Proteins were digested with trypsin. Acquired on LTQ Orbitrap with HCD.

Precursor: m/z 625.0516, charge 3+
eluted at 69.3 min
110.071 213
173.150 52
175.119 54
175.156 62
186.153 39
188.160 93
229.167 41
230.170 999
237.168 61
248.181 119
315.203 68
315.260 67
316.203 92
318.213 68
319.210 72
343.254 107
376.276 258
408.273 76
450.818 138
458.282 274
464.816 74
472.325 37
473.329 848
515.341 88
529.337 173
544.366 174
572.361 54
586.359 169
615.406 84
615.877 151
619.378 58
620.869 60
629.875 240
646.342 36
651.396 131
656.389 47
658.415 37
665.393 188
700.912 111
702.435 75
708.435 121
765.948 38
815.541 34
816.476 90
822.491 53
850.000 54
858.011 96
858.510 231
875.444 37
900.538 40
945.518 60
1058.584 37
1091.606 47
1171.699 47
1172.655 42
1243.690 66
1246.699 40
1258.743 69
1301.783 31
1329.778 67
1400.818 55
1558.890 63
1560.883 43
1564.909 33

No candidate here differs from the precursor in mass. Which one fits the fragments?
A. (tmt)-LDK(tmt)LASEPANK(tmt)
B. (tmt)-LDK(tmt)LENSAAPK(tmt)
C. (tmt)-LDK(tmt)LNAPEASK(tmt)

B
Matched b and y fragment ions: 11 for A, 23 for B and 10 for C.

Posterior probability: 99%
Peak annotations: 376.28 y1, 473.33 y2, 237.17 y2(2+), 544.37 y3, 615.41 y4, 702.44 y5, 816.48 y6, 945.52 y7, 708.44 y9(2+), 765.95 y10(2+), 343.25 b1, 458.28 b2, 815.54 b3, 408.27 b3(2+), 464.82 b4(2+), 529.34 b5(2+), 586.36 b6(2+), 1258.74 b7, 629.88 b7(2+), 1329.78 b8, 665.39 b8(2+), 1400.82 b9, 700.91 b9(2+), 620.87 b7-H2O(2+), 656.39 b8-H2O(2+), 315.26 a1, 1301.78 a8, 619.38 parent-NH3(3+), 230.17 whole tag